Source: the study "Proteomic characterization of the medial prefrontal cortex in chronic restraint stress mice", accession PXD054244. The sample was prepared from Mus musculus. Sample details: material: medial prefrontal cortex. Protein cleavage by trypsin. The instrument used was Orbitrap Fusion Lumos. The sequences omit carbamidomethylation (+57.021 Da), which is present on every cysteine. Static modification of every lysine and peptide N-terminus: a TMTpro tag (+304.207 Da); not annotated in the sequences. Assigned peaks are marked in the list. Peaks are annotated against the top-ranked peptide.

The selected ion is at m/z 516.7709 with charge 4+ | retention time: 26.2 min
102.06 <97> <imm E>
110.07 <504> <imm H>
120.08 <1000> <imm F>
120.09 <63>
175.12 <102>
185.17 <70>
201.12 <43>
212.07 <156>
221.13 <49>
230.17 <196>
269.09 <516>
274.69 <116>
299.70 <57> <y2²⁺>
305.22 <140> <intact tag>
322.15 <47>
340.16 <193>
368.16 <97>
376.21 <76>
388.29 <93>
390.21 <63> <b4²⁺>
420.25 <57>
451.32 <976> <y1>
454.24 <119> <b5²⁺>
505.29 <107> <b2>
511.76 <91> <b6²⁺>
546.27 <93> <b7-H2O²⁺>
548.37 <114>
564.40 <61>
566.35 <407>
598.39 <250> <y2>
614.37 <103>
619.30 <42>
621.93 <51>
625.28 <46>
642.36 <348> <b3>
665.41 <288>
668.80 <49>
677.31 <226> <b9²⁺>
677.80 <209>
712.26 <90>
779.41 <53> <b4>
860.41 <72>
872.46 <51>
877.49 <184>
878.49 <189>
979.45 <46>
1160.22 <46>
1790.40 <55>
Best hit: AEHHQDSEDLFK
Match confidence: fairly high
Modified residues: only the fixed ones; Precursor mass error: -1.2 ppm; Intensity explained: 51%; Backbone bonds with an ion: 8 of 11; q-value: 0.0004; Observed mass: 2063.054 Da; Order not fixed by the main ion series: A1-E2, S7-D9